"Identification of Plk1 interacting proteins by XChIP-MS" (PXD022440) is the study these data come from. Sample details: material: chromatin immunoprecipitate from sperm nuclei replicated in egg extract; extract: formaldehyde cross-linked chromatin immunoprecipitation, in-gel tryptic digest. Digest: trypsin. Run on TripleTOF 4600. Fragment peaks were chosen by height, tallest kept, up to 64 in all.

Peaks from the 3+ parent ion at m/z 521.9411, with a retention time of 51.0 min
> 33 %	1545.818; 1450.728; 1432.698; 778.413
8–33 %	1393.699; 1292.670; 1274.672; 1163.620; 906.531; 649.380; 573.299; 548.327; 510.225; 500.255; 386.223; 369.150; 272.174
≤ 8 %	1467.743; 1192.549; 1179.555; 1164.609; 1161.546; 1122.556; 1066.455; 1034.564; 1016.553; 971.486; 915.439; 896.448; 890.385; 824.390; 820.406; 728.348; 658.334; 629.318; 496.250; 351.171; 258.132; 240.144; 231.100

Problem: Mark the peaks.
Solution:
| m/z | ion |
|---|---|
| 272.17 | y2+ |
| 548.33 | y4+ |
| 649.38 | y5+ |
| 778.41 | y6+ |
| 1034.56 | y8+ |
| 1163.62 | y9+ |
| 1292.67 | y10+ |
| 1393.70 | y11+ |
| 1450.73 | y12+ |
| 915.44 | b8+ |
| 1179.56 | b10+ |
| 1016.55 | y8-H2O+ |
| 573.30 | y9-H2O++ |
| 1432.70 | y12-H2O+ |
| 1161.55 | b10-H2O+ |
| 231.10 | internal TE |

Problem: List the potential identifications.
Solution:
  LGTEEQKETYLPR 99%

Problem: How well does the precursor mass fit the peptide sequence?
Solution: A theoretical m/z of 521.9386 puts the error at +4.7 ppm.

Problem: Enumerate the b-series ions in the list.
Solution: b8 and b10.

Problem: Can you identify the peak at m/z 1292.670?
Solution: Identity of m/z 1292.670: y10+ - the last 10 residues (EEQKETYLPR), charge 1+.